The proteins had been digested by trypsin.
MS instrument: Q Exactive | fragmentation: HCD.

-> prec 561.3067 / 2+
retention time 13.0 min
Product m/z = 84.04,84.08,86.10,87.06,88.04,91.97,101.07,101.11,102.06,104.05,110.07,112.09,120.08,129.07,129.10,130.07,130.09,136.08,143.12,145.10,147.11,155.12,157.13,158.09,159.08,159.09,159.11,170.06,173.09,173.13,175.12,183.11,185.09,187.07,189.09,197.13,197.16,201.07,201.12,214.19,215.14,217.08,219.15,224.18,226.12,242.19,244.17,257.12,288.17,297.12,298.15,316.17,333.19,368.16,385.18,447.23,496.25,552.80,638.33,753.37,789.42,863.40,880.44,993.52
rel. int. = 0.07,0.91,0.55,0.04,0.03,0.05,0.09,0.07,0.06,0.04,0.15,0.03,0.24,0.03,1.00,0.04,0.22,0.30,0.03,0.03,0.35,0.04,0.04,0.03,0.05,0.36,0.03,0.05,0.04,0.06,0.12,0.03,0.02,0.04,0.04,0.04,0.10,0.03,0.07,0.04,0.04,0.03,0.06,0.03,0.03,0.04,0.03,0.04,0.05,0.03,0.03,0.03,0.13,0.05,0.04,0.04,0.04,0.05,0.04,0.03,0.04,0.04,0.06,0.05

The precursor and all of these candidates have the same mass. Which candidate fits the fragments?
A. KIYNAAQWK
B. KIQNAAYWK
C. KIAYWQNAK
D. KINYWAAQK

Choice B, KIQNAAYWK. Matches among the b and y ions: 6 for A, 8 for B, 4 for C and 4 for D.

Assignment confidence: 0.90
Peak annotations: 147.11 y1, 333.19 y2, 496.25 y3, 638.33 y5, 880.44 y7, 993.52 y8, 242.19 b2, 789.42 b7, 129.10 y1-H2O, 130.09 y1-NH3, 316.17 y2-NH3, 863.40 y7-NH3, 224.18 b2-H2O, 101.11 a1, 214.19 a2, 552.80 prec-NH3^2, 257.12 internal-NAA, 385.18 internal-QNAA, 84.04 Q-NH3 immonium, 84.08 K-NH3 immonium, 86.10 L/I immonium, 87.06 N immonium, 101.07 Q immonium, 136.08 Y immonium, 159.09 W immonium